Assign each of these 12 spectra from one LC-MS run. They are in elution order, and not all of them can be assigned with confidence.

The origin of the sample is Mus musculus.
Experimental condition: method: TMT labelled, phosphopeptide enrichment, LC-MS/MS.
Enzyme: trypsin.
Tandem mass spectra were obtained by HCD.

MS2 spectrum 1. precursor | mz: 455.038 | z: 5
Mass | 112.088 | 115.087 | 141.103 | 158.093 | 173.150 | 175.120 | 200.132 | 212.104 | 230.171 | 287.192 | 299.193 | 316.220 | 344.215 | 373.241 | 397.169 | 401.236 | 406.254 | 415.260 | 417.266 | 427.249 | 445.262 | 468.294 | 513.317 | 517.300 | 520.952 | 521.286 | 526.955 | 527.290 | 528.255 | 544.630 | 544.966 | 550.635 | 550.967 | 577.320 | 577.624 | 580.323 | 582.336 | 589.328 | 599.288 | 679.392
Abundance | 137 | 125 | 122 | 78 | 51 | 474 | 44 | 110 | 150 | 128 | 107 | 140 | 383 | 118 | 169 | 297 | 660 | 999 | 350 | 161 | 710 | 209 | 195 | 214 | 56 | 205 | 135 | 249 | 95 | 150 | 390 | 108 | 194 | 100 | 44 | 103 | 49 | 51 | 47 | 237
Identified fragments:
175.120,y1 +R
468.294,y4 +PPV
582.336,y5 +N
679.392,y6 +P
517.300,y9^2 +PTR
287.192,b1 +(+229.16)-G
344.215,b2 +G
445.262,b3 +T
158.093,y1-NH3
580.323,y11-H3PO4^2
427.249,b3-H2O
527.290,b10-H2O^2
316.220,a2
417.266,a3
212.104,int. PN
112.088,immonium R-NH3
230.171,cleaved tag
First choice: (+229.16)-GGTPAGSTRGS(+79.97)PTRPNPPVR [0.45]; or (+229.16)-GGTPAGS(+79.97)TRGSPTRPNPPVR [0.25]; or (+229.16)-GGTPAGST(+79.97)RGSPTRPNPPVR [0.15]; or something else [0.15]
Positional isomers that this scan does not fully resolve.

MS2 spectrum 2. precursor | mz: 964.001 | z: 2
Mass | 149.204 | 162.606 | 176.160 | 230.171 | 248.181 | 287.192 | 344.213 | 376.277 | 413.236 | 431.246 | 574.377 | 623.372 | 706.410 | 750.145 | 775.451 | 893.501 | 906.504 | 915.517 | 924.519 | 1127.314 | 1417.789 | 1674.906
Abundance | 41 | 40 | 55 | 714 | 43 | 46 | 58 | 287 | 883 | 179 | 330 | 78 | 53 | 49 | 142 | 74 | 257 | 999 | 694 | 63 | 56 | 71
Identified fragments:
376.277,y1 +K(+229.16)
574.377,y3 +PT
775.451,y6 +GGS
287.192,b1 +(+229.16)-G
344.213,b2 +G
413.236,b3-H3PO4
623.372,b5-H3PO4
230.171,cleaved tag
First choice: (+229.16)-GGS(+79.97)PLTTTQGGSPTK(+229.16) [0.90]

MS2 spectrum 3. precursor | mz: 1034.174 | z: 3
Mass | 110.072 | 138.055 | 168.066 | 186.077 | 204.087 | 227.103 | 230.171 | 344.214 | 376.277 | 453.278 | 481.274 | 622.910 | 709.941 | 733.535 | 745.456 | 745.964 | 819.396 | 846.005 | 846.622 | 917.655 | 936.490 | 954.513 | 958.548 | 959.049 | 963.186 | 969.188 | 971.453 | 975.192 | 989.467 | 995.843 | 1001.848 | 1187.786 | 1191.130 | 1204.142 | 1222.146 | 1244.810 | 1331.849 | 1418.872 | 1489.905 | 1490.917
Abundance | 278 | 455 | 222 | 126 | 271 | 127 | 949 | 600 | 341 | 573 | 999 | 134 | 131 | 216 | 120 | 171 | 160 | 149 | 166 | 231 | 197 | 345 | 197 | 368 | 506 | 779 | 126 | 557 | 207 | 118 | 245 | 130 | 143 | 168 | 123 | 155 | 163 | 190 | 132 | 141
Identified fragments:
376.277,y1 +K(+229.16)
733.535,y2 +K(+229.16)
846.622,y3 +L
917.655,y4 +A
1187.786,y8
1244.810,y9 +G
622.910,y9^2
1331.849,y10 +S
1418.872,y11 +S
709.941,y11^2
1489.905,y12 +A
745.456,y12^2
958.548,y16^2
344.214,b1 +(+229.16)-N
481.274,b2 +H
819.396,b6-H3PO4
453.278,a2
227.103,int. PE
110.072,immonium H
230.171,cleaved tag
745.964,y12^2 13C
959.049,y16^2 13C
1490.917,y12 13C
First choice: (+229.16)-NHPGS(+79.97)DTS(+79.97)PEAEASSGGGGVALK(+229.16)K(+229.16) [0.75]; or (+229.16)-NHPGSDT(+79.97)S(+79.97)PEAEASSGGGGVALK(+229.16)K(+229.16) [0.15]; or (+229.16)-NHPGS(+79.97)DT(+79.97)SPEAEASSGGGGVALK(+229.16)K(+229.16) [0.05]
Positional isomers that this scan does not fully resolve.

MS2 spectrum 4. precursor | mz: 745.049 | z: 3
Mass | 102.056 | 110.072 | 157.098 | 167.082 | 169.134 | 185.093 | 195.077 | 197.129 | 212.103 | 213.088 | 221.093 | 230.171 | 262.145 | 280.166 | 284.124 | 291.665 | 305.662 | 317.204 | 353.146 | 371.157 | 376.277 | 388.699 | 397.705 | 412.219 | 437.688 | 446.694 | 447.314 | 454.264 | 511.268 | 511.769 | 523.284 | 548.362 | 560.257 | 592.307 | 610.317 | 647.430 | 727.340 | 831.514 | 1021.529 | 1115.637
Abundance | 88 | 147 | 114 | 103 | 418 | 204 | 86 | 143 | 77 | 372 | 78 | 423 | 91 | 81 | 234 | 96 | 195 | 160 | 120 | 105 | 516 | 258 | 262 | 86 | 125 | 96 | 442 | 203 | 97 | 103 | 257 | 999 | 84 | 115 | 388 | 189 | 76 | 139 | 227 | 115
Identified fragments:
376.277,y1 +K(+229.16)
447.314,y2 +A
548.362,y3 +T
647.430,y4 +V
831.514,y6 +SP
317.204,b1 +(+229.16)-S
454.264,b2 +H
446.694,b6^2
560.257,b8^2 +LN
523.284,b3-H3PO4
262.145,b3-H3PO4^2
610.317,b4-H3PO4
305.662,b4-H3PO4^2
397.705,b6-H3PO4^2
437.688,b6-H2O^2
1021.529,b8-H3PO4
511.268,b8-H3PO4^2
157.098,int. SP-CO
167.082,int. SP-H2O
169.134,int. PV-CO
185.093,int. SP
197.129,int. PV
212.103,int. NP
213.088,int. PD
284.124,int. PDA
371.157,int. PDAS
412.219,int. PSLN
110.072,immonium H
230.171,cleaved tag
511.769,b8-H3PO4^2 13C
First choice: (+229.16)-SHS(+79.97)SPSLNPDASPVTAK(+229.16) [0.80]; or (+229.16)-SHSS(+79.97)PSLNPDASPVTAK(+229.16) [0.20]
Positional isomers that this scan does not fully resolve.

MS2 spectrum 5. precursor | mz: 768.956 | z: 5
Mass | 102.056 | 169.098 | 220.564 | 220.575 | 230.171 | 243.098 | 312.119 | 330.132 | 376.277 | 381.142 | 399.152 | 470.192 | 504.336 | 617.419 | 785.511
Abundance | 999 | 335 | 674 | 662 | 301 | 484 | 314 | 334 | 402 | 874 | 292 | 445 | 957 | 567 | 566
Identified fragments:
376.277,y1 +K(+229.16)
504.336,y3 +GA
617.419,y4 +L
785.511,y6 +PA
243.098,b2 +(+42.01)-AE
330.132,b3 +S
312.119,b3-H2O
399.152,b4-H2O
470.192,b5-H2O
169.098,int. PA
102.056,immonium E
230.171,cleaved tag
First choice: (+42.01)-AESSAATQS(+79.97)PSVSSSSSGAEPSALGGGGGSPGAC(+57.02)PALGAK(+229.16) [0.25]; or (+42.01)-AESS(+79.97)AATQSPSVSSSSSGAEPSALGGGGGSPGAC(+57.02)PALGAK(+229.16) [0.10]; or (+42.01)-AESSAATQSPSVSSSSSGAEPSALGGGGGS(+79.97)PGAC(+57.02)PALGAK(+229.16) [0.05]; or something else [0.60]
Positional isomers that this scan does not fully resolve.

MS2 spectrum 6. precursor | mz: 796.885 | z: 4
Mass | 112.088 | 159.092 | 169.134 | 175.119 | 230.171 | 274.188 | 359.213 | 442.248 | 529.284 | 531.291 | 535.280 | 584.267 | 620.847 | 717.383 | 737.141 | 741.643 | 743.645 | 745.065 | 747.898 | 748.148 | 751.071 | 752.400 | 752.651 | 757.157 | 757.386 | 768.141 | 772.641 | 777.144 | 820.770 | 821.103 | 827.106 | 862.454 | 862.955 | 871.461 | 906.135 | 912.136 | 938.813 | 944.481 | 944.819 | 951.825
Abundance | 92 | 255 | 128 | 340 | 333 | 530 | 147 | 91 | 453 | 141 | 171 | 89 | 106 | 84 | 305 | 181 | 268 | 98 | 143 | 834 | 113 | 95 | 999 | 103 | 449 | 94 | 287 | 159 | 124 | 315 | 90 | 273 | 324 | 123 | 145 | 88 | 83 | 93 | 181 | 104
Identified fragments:
175.119,y1 +R
274.188,y2 +V
531.291,y4 +QE
757.386,y6 +PE
359.213,b1 +(+229.16)-E
584.267,b8^2
620.847,y9-H3PO4^2
862.454,y13-H3PO4^2
442.248,b2-H2O
529.284,b3-H3PO4
535.280,b8-H3PO4^2
717.383,b12-H3PO4^2
112.088,immonium R-NH3
159.092,immonium W
230.171,cleaved tag
862.955,y13-H3PO4^2 13C
First choice: (+229.16)-ETS(+79.97)PTRGEPVPAWEGK(+229.16)S(+79.97)PEQEVR [0.55]; or (+229.16)-ET(+79.97)SPTRGEPVPAWEGK(+229.16)S(+79.97)PEQEVR [0.35]
Positional isomers that this scan does not fully resolve.

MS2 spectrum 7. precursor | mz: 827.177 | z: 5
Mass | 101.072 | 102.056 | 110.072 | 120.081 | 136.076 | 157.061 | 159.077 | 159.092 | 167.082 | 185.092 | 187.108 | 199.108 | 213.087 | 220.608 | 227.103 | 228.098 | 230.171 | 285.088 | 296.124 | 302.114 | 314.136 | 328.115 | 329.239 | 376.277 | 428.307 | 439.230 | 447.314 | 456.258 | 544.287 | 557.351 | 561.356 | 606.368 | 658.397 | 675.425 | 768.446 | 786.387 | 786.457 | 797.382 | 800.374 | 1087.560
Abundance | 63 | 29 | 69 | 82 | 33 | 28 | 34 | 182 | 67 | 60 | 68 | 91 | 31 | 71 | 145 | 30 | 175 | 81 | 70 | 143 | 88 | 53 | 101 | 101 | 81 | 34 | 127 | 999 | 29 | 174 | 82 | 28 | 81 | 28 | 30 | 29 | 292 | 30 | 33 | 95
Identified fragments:
456.258,y4
797.382,y7 +PED
329.239,b1 +(+229.16)-V
428.307,b2 +V
557.351,b3 +E
658.397,b4 +T
786.457,b5 +Q
1087.560,b7 +WD
439.230,y4-NH3
768.446,b5-H2O
159.077,int. SA
167.082,int. SP-H2O
185.092,int. SP
187.108,int. VS
199.108,int. PE-CO
213.087,int. DP
227.103,int. PE
296.124,int. SPE-H2O
302.114,int. WD
314.136,int. SPE
101.072,immonium Q
102.056,immonium E
159.092,immonium W
230.171,cleaved tag
First choice: (+229.16)-VVETQWDVSSAASPESPEEC(+57.02)ARPEEPAS(+79.97)PEDPPSR [0.30]; or (+229.16)-VVETQWDVSSAAS(+79.97)PESPEEC(+57.02)ARPEEPASPEDPPSR [0.10]; or (+229.16)-VVETQWDVSSAASPES(+79.97)PEEC(+57.02)ARPEEPASPEDPPSR [0.10]; or something else [0.50]
Positional isomers that this scan does not fully resolve.

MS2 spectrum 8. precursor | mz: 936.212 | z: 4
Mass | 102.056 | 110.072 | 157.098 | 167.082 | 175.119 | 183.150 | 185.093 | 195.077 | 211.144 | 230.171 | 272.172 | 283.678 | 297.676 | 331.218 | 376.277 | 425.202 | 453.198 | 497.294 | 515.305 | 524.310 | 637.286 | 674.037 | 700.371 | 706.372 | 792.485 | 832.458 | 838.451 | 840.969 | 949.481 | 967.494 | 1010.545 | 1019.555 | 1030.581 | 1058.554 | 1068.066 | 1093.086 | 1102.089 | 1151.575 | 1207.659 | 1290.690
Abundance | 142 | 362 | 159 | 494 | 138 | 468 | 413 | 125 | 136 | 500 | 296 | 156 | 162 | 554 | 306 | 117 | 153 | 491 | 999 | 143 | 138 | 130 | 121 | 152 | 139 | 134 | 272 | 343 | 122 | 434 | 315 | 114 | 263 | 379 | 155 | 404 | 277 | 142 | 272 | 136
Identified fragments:
175.119,y1 +R
272.172,y2 +P
792.485,y7
524.310,y10^2 +PAS
840.969,y16^2
331.218,b1 +(+229.16)-T
515.305,b3 +PS
838.451,b6 +PPE
967.494,b7 +E
1151.575,b9 +PS
1030.581,y10-NH3
832.458,y16-NH3^2
497.294,b3-H2O
949.481,b7-H2O
157.098,int. PS-CO
167.082,int. PS-H2O
183.150,int. PL-CO
185.093,int. PS
211.144,int. PL
453.198,int. PPEE
637.286,int. PSPPEE
102.056,immonium E
110.072,immonium H
230.171,cleaved tag
First choice: (+229.16)-TPSPPEEPSPLPS(+79.97)PTAS(+79.97)PNHTLAPASPAPVRPR [0.45]; or (+229.16)-TPSPPEEPS(+79.97)PLPSPTAS(+79.97)PNHTLAPASPAPVRPR [0.15]; or (+229.16)-TPSPPEEPS(+79.97)PLPS(+79.97)PTASPNHTLAPASPAPVRPR [0.15]; or (+229.16)-TPSPPEEPSPLPSPT(+79.97)AS(+79.97)PNHTLAPASPAPVRPR [0.05]; or something else [0.20]
Positional isomers that this scan does not fully resolve.

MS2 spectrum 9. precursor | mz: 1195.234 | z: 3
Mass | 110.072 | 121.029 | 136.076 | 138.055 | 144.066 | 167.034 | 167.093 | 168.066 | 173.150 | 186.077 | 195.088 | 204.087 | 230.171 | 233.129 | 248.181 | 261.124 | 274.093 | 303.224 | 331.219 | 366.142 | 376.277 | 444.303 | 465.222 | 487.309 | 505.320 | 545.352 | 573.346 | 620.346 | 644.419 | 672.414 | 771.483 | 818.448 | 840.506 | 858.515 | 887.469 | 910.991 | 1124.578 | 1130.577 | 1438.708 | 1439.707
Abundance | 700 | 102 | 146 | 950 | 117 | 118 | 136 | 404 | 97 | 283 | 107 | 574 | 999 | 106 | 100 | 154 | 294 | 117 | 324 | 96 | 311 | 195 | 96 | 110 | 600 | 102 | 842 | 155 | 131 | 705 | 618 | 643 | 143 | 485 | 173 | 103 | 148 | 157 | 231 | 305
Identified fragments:
376.277,y1 +K(+229.16)
505.320,y2 +E
620.346,y3 +D
818.448,y5 +PT
331.219,b1 +(+229.16)-T
444.303,b2 +L
573.346,b3 +E
672.414,b4 +V
771.483,b5 +V
858.515,b6 +S
487.309,y2-H2O
887.469,y6-H3PO4
1438.708,y10-H3PO4
840.506,b6-H2O
303.224,a1
545.352,a3
644.419,a4
167.093,int. GH-CO
195.088,int. GH
233.129,int. PY-CO
261.124,int. PY
110.072,immonium H
136.076,immonium Y
230.171,cleaved tag
1439.707,y10-H3PO4 13C
First choice: (+229.16)-TLEVVSPSQSVTGSAGHT(+79.97)PYYQS(+79.97)PTDEK(+229.16) [0.35]; or (+229.16)-TLEVVSPS(+79.97)QSVTGSAGHTPYYQS(+79.97)PTDEK(+229.16) [0.25]; or (+229.16)-TLEVVSPSQS(+79.97)VTGSAGHTPYYQS(+79.97)PTDEK(+229.16) [0.10]; or (+229.16)-TLEVVSPSQSVTGS(+79.97)AGHTPYYQS(+79.97)PTDEK(+229.16) [0.10]; or something else [0.20]
Positional isomers that this scan does not fully resolve.

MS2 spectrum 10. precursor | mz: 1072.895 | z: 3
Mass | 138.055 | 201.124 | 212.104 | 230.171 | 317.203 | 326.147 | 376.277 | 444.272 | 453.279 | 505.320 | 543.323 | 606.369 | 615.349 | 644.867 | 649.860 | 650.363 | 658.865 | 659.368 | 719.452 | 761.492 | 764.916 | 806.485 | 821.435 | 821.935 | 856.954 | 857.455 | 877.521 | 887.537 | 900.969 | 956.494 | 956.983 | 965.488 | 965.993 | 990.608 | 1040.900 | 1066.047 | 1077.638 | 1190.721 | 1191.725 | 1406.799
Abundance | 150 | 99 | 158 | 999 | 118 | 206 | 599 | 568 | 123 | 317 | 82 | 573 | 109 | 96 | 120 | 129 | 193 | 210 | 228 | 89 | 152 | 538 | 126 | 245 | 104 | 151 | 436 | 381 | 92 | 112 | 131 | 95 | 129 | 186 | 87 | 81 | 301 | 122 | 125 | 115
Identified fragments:
376.277,y1 +K(+229.16)
505.320,y2 +E
606.369,y3 +T
719.452,y4 +L
806.485,y5 +S
877.521,y6 +A
990.608,y7 +L
1077.638,y8 +S
1190.721,y9 +L
1406.799,y11 +SE
317.203,b1 +(+229.16)-S
761.492,b3 +SK(+229.16)
887.537,b5-H3PO4
444.272,b5-H3PO4^2
543.323,b7-H3PO4^2
615.349,b9-H3PO4^2
658.865,b10-H3PO4^2
821.435,b13-H3PO4^2
856.954,b14-H3PO4^2
201.124,int. LS
212.104,int. PN
326.147,int. PNN
230.171,cleaved tag
659.368,b10-H3PO4^2 13C
821.935,b13-H3PO4^2 13C
857.455,b14-H3PO4^2 13C
1191.725,y9 13C
First choice: (+229.16)-SSK(+229.16)GS(+79.97)PTGSSPNNASELSLASLTEK(+229.16) [0.90]

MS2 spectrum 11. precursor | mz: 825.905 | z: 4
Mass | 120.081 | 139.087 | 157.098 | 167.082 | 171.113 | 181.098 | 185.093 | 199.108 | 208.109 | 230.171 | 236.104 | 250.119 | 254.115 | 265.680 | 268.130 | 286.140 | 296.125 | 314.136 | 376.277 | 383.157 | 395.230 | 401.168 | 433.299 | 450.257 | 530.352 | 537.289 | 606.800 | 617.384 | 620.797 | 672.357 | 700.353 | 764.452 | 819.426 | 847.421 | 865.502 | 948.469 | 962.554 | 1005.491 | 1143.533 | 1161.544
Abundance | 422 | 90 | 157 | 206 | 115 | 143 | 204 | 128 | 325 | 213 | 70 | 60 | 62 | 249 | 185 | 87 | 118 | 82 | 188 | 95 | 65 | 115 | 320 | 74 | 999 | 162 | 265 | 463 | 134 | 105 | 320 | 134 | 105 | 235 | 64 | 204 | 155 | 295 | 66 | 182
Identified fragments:
376.277,y1 +K(+229.16)
433.299,y2 +G
530.352,y3 +P
265.680,y3^2
617.384,y4 +S
764.452,y5 +F
865.502,y6 +T
962.554,y7 +P
450.257,b2 +(+229.16)-GY
537.289,b3 +S
700.353,b4 +Y
847.421,b5 +F
948.469,b6 +T
1005.491,b7 +G
1161.544,b9-H3PO4
672.357,a4
819.426,a5
157.098,int. SP-CO
167.082,int. SP-H2O
171.113,int. TP-CO
181.098,int. TP-H2O
185.093,int. SP
199.108,int. TP
268.130,int. PST-H2O
286.140,int. PST
296.125,int. PSE-H2O
314.136,int. PSE
395.230,int. PPLS
401.168,int. PSES
120.081,immonium F
230.171,cleaved tag
First choice: (+229.16)-GYSYFTGSS(+79.97)PPLSPSTPSESPTFSPGK(+229.16) [0.45]; or (+229.16)-GYSYFTGS(+79.97)SPPLSPSTPSESPTFSPGK(+229.16) [0.15]; or (+229.16)-GYSYFTGSSPPLS(+79.97)PSTPSESPTFSPGK(+229.16) [0.15]; or (+229.16)-GYSYFTGSSPPLSPSTPSES(+79.97)PTFSPGK(+229.16) [0.10]; or something else [0.15]
Positional isomers that this scan does not fully resolve.

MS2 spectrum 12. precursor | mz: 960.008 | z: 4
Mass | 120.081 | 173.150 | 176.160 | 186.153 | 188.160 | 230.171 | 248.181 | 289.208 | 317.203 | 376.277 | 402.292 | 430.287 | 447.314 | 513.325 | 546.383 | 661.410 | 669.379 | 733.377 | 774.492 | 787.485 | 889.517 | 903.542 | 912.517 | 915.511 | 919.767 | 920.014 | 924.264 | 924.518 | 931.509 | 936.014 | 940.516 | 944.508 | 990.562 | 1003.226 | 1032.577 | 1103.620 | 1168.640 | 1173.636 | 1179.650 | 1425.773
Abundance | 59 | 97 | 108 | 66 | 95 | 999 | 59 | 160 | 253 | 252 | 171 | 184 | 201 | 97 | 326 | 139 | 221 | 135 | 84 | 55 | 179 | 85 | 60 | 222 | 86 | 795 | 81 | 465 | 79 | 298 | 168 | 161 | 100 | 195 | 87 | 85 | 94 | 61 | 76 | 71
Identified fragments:
376.277,y1 +K(+229.16)
447.314,y2 +A
546.383,y3 +V
661.410,y4 +D
774.492,y5 +I
903.542,y6 +E
1032.577,y7 +E
1103.620,y8 +A
787.485,y10^2 +LK(+229.16)
317.203,b1 +(+229.16)-S
430.287,b2 +L
513.325,b3-CH4SO
733.377,b5-H3PO4
289.208,a1
402.292,a2
120.081,immonium F
230.171,cleaved tag
First choice: (+229.16)-SLM(+15.99)SS(+79.97)PEDLTK(+229.16)DFEELK(+229.16)AEEIDVAK(+229.16) [0.65]; or (+229.16)-SLM(+15.99)S(+79.97)SPEDLTK(+229.16)DFEELK(+229.16)AEEIDVAK(+229.16) [0.25]
Positional isomers that this scan does not fully resolve.